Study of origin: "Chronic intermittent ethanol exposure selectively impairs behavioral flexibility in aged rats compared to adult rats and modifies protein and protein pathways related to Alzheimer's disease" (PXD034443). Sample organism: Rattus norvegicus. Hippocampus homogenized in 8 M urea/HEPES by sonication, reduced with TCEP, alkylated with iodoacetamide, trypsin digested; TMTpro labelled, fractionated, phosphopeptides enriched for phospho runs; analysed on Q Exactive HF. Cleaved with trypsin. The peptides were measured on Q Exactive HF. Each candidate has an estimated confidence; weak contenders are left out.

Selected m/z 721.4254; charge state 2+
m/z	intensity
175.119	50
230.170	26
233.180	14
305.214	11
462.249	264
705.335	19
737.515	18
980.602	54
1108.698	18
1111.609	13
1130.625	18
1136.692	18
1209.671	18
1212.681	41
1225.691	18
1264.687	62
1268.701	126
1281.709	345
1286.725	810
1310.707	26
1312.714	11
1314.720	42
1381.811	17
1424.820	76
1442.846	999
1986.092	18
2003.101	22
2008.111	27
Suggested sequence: [TMTpro]-K[TMTpro]GADGVMR
Confidence: 90%
PTMs: a TMTpro tag on the N-terminus and a TMTpro tag on K1
Calculated monoisotopic mass: 1440.8368 Da
Precursor mass error: -0.4 ppm
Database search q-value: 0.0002
Organism: Rattus norvegicus
Order not fixed by the main ion series: G2-D4, G5-V6
Assignments:
y(1) 175.119
intact tag 305.214
y(4) 462.249
y(7) 705.335
b(1) 737.515
b(4) 980.602
a(6) 1108.698
b(6) 1136.692